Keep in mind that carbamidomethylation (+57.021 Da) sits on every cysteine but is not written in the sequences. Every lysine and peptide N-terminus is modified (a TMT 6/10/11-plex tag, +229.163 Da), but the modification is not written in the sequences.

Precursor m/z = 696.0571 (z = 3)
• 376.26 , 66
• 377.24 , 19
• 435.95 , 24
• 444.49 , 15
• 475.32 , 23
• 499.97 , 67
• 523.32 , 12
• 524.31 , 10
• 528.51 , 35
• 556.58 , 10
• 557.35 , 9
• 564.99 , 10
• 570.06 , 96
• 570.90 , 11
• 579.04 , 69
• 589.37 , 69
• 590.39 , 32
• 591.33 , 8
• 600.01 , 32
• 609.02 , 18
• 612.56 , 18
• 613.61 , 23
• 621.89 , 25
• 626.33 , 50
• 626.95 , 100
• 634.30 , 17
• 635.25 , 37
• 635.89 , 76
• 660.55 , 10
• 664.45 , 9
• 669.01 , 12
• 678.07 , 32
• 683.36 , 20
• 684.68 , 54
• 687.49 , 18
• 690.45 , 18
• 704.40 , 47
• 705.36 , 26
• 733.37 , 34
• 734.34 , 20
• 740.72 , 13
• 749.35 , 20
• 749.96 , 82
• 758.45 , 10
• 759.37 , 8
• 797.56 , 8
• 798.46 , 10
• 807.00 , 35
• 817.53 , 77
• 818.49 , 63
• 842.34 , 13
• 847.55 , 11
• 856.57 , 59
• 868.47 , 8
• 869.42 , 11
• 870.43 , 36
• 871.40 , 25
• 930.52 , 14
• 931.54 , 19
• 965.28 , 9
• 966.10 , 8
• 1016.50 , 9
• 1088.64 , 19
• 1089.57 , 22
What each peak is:
ion	m/z
y1	376.26
y2	475.32
y3	589.37
y4	704.40
y5	817.53
y6	930.52
y8	1088.64
y9^2	609.02
b3	634.30
b4	733.37
b5	870.43
b5^2	435.95
b6^2	499.97
b7^2	528.51
b8^2	579.04
b9^2	635.25
b11^2	749.35
b12-H2O^2	797.56
y1+i	377.24
y3+i	590.39
y4+i	705.36
b4+i	734.34
b5+i	871.40
Top candidate: CMIVHQGTILDNVK
Assignment confidence: almost certain, 99%
PTMs: only the fixed ones
Chemical formula: C85[13C]8H158N22[15N]2O25S2
Precursor mass error: +0.7 ppm
Matched intensity: 43%
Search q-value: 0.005
From protein: Transcriptional activator Myb (MYB, P10242)
Neutral mass: 2085.149 Da
Residues the ladder does not order: C1-I3

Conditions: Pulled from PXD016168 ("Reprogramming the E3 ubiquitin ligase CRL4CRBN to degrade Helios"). Species of origin: Homo sapiens. Sample conditions: run type: fraction series; strain: Jurkat; material: cells; health: T-cell acute lymphoblastic leukemia cell line; time: 4 hours; tmt channels: vehicle (DMSO) x3, ALV1 1 µM, ALV2 1 µM; fraction: 6. Enzyme: trypsin. Fragmentation: CID; instrument: Orbitrap Fusion Lumos. Fragments were measured at unit resolution, so match them within 0.5 m/z.